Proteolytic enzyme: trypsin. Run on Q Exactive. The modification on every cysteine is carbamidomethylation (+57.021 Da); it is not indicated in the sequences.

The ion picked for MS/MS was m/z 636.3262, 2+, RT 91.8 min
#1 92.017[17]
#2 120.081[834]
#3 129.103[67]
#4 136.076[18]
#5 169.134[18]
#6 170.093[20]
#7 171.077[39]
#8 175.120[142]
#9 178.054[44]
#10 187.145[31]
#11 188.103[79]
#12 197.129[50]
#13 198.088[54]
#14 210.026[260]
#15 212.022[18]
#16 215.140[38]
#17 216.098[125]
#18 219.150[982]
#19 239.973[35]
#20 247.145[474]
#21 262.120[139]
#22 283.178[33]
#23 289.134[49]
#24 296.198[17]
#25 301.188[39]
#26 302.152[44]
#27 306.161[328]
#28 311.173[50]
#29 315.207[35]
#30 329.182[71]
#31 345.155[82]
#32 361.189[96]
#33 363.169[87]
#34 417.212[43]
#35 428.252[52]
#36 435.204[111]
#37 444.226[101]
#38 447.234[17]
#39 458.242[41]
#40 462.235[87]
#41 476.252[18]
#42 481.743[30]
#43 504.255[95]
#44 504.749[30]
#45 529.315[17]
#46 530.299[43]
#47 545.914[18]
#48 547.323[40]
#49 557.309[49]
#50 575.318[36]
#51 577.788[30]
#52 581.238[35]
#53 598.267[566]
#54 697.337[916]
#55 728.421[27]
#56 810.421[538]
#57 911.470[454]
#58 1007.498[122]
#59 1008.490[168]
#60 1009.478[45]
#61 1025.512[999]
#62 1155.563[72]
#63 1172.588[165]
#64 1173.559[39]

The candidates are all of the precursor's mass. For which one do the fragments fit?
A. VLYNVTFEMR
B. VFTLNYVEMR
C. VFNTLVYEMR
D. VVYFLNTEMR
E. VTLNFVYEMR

Select C (VFNTLVYEMR).

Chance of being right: 99%
Marked peaks: 120.08 F immonium; 136.08 Y immonium; 175.12 y1+; 187.15 int TL-CO; 188.10 int NT-CO; 197.13 int TL-H2O; 198.09 int NT-H2O; 215.14 int TL; 216.10 int NT; 219.15 a2+; 247.15 b2+; 262.12 int FN; 289.13 y2-NH3+; 306.16 y2+; 311.17 int NTL-H2O; 329.18 int NTL; 345.16 int FNT-H2O; 361.19 b3+; 363.17 int FNT; 428.25 int NTLV; 435.20 y3+; 444.23 b4-H2O+; 447.23 y7-H2O++; 462.24 b4+; 476.25 int FNTL; 504.26 y8-H2O++; 504.75 y8-NH3++; 547.32 a5+; 557.31 b5-H2O+; 575.32 b5+; 577.79 y9-H2O++; 581.24 y4-NH3+; 598.27 y4+; 697.34 y5+; 810.42 y6+; 911.47 y7+; 1007.50 y8-H2O+; 1008.49 y8-NH3+; 1025.51 y8+; 1155.56 y9-NH3+; 1172.59 y9+